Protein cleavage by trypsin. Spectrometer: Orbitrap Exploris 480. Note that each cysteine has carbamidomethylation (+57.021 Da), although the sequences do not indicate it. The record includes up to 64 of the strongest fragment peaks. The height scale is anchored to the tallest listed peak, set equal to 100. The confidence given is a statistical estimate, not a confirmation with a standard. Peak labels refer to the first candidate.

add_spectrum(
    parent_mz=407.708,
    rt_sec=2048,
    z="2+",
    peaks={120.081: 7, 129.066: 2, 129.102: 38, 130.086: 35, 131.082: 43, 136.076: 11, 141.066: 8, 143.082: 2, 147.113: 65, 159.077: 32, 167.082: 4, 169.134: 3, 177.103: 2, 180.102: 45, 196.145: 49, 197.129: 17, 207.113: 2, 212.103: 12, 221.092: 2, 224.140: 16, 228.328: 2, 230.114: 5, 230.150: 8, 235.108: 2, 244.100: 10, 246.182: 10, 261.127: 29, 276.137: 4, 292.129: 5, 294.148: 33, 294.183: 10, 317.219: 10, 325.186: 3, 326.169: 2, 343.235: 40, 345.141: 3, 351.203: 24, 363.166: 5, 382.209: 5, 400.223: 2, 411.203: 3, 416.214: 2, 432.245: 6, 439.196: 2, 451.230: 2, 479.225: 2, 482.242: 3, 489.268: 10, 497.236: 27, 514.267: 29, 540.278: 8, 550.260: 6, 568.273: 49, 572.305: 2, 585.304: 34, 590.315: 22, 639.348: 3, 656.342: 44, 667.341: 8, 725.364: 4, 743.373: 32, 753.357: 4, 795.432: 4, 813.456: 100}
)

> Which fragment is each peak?
120.081 F immonium, 129.102 y_1-H2O, 130.086 y_1-NH3, 131.082 a_2, 136.076 Y immonium, 141.066 b_2-H2O, 143.082 int. AA, 147.113 y_1, 159.077 b_2, 207.113 int. AY-CO, 212.103 b_3-H2O, 221.092 int. YG, 230.114 b_3, 235.108 int. AY, 292.129 int. AYG, 294.183 y_2, 351.203 y_3, 363.166 int. AAYG, 439.196 int. AYGF, 497.236 y_4-NH3, 514.267 y_4, 568.273 y_5-NH3, 585.304 y_5, 656.342 y_6, 725.364 y_7-H2O, 743.373 y_7

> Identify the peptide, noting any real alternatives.
ASAAYGFK - very high

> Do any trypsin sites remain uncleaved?
None were missed.

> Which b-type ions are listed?
b2 and b3.